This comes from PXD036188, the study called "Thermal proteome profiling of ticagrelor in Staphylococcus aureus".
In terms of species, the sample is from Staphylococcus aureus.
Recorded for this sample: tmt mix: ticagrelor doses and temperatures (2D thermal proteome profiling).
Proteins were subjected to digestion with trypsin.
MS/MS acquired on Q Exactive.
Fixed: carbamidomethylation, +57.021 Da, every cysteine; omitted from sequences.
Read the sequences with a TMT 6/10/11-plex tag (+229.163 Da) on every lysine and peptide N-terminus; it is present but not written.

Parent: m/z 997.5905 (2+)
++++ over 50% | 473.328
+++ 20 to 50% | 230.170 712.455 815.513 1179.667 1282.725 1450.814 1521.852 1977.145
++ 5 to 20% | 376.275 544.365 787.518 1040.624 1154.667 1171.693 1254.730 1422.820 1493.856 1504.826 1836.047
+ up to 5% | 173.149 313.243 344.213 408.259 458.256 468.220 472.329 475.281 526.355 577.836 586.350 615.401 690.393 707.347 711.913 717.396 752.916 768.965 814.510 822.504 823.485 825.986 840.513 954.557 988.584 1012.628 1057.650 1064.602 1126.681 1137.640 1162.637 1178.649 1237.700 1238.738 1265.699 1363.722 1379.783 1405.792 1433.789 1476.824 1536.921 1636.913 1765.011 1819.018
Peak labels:
473.328  y2
1282.725  b7
1521.852  b10
230.170  tag ion
815.513  b3
712.455  y5
1450.814  b9
1179.667  y9
544.365  y3
787.518  a3
1154.667  b6
1254.730  a7
1493.856  a10
376.275  y1
1040.624  b5
1422.820  a9
1504.826  b10-NH3
458.256  b2
825.986  y11++
1265.699  b7-NH3
768.965  y10++
577.836  b6++
988.584  precursor-H2O++
344.213  b1
823.485  y6-NH3
954.557  y7
1433.789  b9-NH3
717.396  b9-NH3++
690.393  b8++
840.513  y6
1012.628  a5
615.401  y4
1379.783  b8
752.916  b10-NH3++
1162.637  y9-NH3
468.220  internal PQNQ
1137.640  b6-NH3
1536.921  y10
526.355  y3-H2O
Assignment: NNKPQNQPAAPK
Confidence: 0.99
Other possibilities: none
Formula: C79[13C]12H151N22[15N]3O24
Intensity explained: 85%
Bond coverage: 10 of 11
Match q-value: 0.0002
Protein: Translation initiation factor IF-2 (infB, P65133)
Position in protein: 109-120
Taxon: Staphylococcus aureus